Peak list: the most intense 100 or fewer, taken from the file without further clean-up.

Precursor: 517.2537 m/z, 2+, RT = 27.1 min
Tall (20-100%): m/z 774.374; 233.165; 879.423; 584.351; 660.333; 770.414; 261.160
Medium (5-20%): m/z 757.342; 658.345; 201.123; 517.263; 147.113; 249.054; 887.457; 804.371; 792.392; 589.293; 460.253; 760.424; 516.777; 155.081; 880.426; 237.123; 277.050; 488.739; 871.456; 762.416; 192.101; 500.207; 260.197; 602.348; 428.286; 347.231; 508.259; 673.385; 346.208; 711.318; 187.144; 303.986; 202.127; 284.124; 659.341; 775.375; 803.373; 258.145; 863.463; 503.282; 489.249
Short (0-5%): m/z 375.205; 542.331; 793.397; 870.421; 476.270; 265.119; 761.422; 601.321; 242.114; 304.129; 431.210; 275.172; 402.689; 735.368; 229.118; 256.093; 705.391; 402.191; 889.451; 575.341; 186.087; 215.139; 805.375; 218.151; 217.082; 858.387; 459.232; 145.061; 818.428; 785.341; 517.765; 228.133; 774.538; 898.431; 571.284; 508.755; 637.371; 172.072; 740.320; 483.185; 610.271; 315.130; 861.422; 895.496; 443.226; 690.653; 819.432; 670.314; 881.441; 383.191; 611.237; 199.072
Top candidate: GPSGC[Carbamidomethyl]VESLK
Est. probability: 0.99
Formula: C42H72N12O16S | Matched intensity: 27% | Backbone bonds with an ion: 9 of 9 | Species: Bos taurus | Residues whose order the peaks leave open: none
What each peak is: y1 = 147.11; b2 = 155.08; b3 = 242.11; y2 = 260.20; y3 = 347.23; y8-18^2 = 431.21; y4 = 476.27; y9^2 = 488.74; y5 = 575.34; y6 = 735.37; y7-18 = 774.37; y7-18 isotope = 775.38; y7 = 792.39; y7 isotope = 793.40; y8-18 = 861.42; y8 = 879.42; y8 isotope = 880.43
Another precursor seems to contribute: FLNAENAQK (2+), giving b2 = 261.16; y2 = 275.17; y3 = 346.21; b3 = 375.21; y4 = 460.25; y5 = 589.29; y6 = 660.33; y8 = 887.46

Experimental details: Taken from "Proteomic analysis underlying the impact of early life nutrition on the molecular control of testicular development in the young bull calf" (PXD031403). Source organism: Bos taurus. Experimental condition: material: testes parenchyma. Digestion: trypsin. These are HCD spectra acquired on Q Exactive.